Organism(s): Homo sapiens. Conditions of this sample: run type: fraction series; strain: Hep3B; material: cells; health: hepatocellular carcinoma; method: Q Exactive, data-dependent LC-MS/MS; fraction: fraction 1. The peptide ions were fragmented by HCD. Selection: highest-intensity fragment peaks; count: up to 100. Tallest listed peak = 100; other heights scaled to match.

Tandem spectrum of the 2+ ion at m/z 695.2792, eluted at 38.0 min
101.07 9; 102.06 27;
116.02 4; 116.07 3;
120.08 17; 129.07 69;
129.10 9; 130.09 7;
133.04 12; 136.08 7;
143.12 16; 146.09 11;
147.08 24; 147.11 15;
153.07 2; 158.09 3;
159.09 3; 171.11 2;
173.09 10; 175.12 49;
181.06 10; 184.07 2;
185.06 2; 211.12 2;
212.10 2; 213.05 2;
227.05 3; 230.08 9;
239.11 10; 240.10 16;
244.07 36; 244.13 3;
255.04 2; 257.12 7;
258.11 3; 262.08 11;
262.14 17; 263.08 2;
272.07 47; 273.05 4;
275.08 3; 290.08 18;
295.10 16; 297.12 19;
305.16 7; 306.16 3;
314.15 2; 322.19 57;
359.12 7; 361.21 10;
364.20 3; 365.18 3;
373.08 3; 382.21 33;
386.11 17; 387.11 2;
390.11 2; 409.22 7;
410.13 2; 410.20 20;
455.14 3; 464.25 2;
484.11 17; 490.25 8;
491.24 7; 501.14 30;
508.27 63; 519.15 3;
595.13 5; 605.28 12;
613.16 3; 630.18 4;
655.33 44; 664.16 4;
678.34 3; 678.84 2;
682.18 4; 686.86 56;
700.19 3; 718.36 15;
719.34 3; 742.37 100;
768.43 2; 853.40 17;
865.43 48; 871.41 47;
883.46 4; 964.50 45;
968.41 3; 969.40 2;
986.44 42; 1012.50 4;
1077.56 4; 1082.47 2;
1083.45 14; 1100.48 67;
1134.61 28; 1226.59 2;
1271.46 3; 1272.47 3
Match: EC[Carbamidomethyl]NDESFWFR, very strong
Chemical formula: C61H80N16O20S | Theoretical neutral mass: 1388.5456 Da | Mass error: -1.2 ppm | Share of listed intensity explained: 50% | Bonds covered: 8 of 9 | From protein: OCIA domain-containing protein 1 (OCIAD1, Q9NX40) | Location: 37-46 | Organism: Homo sapiens | Measured neutral mass: 1388.544 Da
Annotation:
y5: 742.37
y8: 1100.48
y3: 508.27
y2: 322.19
y1: 175.12
y6: 871.41
b2-H2O: 272.07
y4: 655.33
y7: 986.44
b4-H2O: 501.14
a1: 102.06
b2: 290.08
y6-H2O: 853.40
b3-H2O: 386.11
imm. F: 120.08
y8-NH3: 1083.45
imm. C(cam): 133.04
a2: 262.08
int(ND): 230.08
y2-NH3: 305.16
int(NDE): 359.12
y3-NH3: 491.24
b5-H2O: 630.18
imm. W: 159.09
b4: 519.15
int(C[Carbamidomethyl]N): 275.08
y1-NH3: 158.09
int(C[Carbamidomethyl]ND): 390.11
y8-H2O: 1082.47
Probably mixed in: QQGIVFLDEVDK [z=2] - y1 147.11, b2 257.12, y2 262.14, b3 314.15, y3 361.21, y4 490.25, y5 605.28, y6 718.36, y7 865.43, y8 964.50, y10 1134.61